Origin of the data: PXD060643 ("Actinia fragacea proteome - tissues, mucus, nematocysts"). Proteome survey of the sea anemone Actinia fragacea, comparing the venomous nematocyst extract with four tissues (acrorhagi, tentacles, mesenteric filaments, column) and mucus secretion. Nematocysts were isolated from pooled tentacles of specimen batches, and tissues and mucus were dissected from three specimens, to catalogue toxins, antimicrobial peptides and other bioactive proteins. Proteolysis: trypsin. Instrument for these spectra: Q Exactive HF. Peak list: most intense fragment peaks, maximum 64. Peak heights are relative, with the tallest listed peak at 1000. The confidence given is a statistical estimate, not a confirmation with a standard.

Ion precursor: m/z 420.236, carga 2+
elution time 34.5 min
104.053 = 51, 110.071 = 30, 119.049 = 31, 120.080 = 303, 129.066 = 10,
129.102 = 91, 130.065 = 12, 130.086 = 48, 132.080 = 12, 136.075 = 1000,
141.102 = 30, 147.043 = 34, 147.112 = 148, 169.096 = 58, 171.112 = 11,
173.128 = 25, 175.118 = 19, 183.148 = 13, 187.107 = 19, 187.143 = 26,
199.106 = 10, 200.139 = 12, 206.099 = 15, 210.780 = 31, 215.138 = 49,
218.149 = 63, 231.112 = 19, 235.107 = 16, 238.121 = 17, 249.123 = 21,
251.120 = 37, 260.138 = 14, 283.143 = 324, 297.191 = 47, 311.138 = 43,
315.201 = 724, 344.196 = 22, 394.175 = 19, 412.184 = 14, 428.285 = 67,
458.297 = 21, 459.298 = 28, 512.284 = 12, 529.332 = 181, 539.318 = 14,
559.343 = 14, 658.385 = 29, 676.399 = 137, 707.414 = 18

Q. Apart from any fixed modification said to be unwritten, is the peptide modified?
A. No modifications to list.

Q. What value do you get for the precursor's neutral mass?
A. Applying (m/z − 1.00728) × 2 yields 838.457 Da.

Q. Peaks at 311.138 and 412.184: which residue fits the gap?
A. Between the peaks lies a gap of 101.046, matching threonine (T), for which the residue mass is 101.048.

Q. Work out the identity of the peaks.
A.
| m/z | ion |
|---|---|
| 147.112 | y1 +K |
| 218.149 | y2 +A |
| 315.201 | y3 +P |
| 428.285 | y4 +L |
| 529.332 | y5 +T |
| 676.399 | y6 +F |
| 311.138 | b2 +YF |
| 412.184 | b3 +T |
| 129.102 | y1-H2O |
| 130.086 | y1-NH3 |
| 200.139 | y2-H2O |
| 297.191 | y3-H2O |
| 658.385 | y6-H2O |
| 394.175 | b3-H2O |
| 283.143 | a2 |
| 141.102 | internal PA-CO |
| 169.096 | internal PA |
| 187.143 | internal TL-CO |
| 215.138 | internal TL |
| 231.112 | internal FT-H2O |
| 249.123 | internal FT |
| 120.080 | F immonium |
| 136.075 | Y immonium |

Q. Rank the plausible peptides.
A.
1. YFTLPAK (confidence 99%)

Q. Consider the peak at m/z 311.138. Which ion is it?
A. The peak at m/z 311.138 belongs to b2, i.e. the first 2 residues (YF), charge 1+.